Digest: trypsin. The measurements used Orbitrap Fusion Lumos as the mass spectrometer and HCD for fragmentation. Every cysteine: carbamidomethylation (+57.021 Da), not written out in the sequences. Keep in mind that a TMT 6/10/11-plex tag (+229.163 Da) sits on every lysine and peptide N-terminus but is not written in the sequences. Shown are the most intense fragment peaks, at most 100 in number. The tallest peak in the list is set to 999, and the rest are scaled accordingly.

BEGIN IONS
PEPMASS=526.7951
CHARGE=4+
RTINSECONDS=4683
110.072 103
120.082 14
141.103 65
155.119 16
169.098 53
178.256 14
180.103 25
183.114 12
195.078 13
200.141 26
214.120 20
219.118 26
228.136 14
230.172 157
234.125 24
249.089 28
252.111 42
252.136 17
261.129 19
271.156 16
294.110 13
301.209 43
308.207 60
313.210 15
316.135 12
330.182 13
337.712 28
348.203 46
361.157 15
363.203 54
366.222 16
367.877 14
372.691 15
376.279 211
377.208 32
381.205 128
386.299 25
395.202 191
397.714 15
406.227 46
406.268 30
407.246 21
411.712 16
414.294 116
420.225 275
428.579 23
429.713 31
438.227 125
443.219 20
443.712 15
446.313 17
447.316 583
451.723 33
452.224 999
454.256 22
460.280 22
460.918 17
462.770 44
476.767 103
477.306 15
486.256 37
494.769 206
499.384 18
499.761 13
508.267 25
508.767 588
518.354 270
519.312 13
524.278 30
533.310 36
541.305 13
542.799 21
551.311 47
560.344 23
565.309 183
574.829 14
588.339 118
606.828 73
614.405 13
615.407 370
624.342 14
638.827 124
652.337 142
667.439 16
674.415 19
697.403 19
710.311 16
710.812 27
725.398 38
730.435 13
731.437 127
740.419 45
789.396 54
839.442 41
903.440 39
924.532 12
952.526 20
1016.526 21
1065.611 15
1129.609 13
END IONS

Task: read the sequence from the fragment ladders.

The precursor ion (m/z 526.7951, charge 4+) has a neutral mass of 2103.151 Da.

y series, C-terminal end first, starting from the mass of water plus a proton (19.018):
y1 376.279: +357.261 = K(+229.16)
y2 447.316: +71.037 = A
y3 518.354: +71.038 = A
y4 615.407: +97.053 = P
What remains between the final y ion and the whole peptide (MH+)? 1488.75 = a gap of unknown composition

In the b series, reading runs from the N-terminus and begins at a proton (1.007):
b1 377.208: +376.201 = M(+15.99) with the terminal +229.16
b2 524.278: +147.070 = F
b3 652.337: +128.059 = Q
b4 789.396: +137.059 = H
b5 903.440: +114.044 = N
b6 1016.526: +113.086 = L/I
b7 1129.609: +113.083 = L/I

Joining the ladders at b 1129.609 and y 615.407: 360.15 = a gap of unknown composition

So far the sequence reads M(ox)FQHNLL[360.15]PAAK, with masses in place of the unread parts. Any L could be I.

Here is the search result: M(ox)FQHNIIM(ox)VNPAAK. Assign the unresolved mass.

360.15 Da is M(ox)VN, whose residues add up to 360.147.
Total: 2103.137 Da calculated, 2103.151 Da from the precursor.

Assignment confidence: near certain, 99%
Explained peaks:
* 110.07 = imm(H)
* 120.08 = imm(F)
* 141.10 = internal PA-CO
* 169.10 = internal PA
* 200.14 = internal NI-CO
* 214.12 = internal VN
* 228.14 = internal NI
* 230.17 = whole tag
* 252.11 = internal HN
* 261.13 = internal IM(ox)
* 308.21 = y4++
* 361.16 = internal M(ox)VN
* 376.28 = y1+
* 377.21 = b1+
* 395.20 = b4++
* 443.22 = b5-H2O++
* 443.71 = b5-NH3++
* 447.32 = y2+
* 452.22 = b5++
* 460.28 = b2-CH4SO+
* 499.76 = b6-H2O++
* 508.77 = b6++
* 518.35 = y3+
* 524.28 = b2+
* 565.31 = b7++
* 588.34 = b3-CH4SO+
* 615.41 = y4+
* 624.34 = a3+
* 638.83 = b8++
* 652.34 = b3+
* 725.40 = b4-CH4SO+
* 789.40 = b4+
* 839.44 = b5-CH4SO+
* 903.44 = b5+
* 952.53 = b6-CH4SO+
* 1016.53 = b6+
* 1065.61 = b7-CH4SO+
* 1129.61 = b7+